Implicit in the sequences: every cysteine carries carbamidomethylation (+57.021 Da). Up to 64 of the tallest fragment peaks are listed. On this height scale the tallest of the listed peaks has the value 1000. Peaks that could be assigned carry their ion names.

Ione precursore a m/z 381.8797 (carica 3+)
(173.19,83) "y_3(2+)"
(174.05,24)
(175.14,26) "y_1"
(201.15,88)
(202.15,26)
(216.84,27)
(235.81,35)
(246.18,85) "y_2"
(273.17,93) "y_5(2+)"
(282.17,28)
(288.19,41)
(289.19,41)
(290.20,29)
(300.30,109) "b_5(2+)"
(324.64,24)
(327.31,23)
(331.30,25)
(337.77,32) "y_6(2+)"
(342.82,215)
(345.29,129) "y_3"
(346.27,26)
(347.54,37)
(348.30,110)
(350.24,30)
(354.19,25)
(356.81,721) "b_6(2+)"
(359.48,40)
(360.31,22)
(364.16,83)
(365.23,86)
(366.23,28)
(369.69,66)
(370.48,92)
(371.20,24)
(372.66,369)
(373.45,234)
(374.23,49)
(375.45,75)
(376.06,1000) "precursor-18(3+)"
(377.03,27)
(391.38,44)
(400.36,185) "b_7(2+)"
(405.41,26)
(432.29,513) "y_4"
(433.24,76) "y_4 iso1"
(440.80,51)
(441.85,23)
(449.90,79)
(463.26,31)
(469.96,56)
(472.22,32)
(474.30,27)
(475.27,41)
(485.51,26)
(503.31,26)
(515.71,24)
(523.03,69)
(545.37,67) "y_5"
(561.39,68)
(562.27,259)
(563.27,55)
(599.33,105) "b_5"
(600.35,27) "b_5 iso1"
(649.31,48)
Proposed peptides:
* RQGQELSVAR - very strong
Molecular formula: C46H82N18O16; Monoisotopic mass: 1142.6156 Da; Protein match: UBX domain-containing protein 1 (Ubxn1, Q922Y1); Protein positions: 126-135; Precursor neutral mass: 1142.617 Da

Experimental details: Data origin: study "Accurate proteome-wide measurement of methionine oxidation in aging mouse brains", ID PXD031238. Species of origin: Mus musculus. Recorded for this sample: strain: C57BL/6; material: brain cortex. The protease here was trypsin. Run on Orbitrap Fusion Lumos, fragmented with CID. Low-resolution MS/MS; allow 0.5 m/z on fragment masses.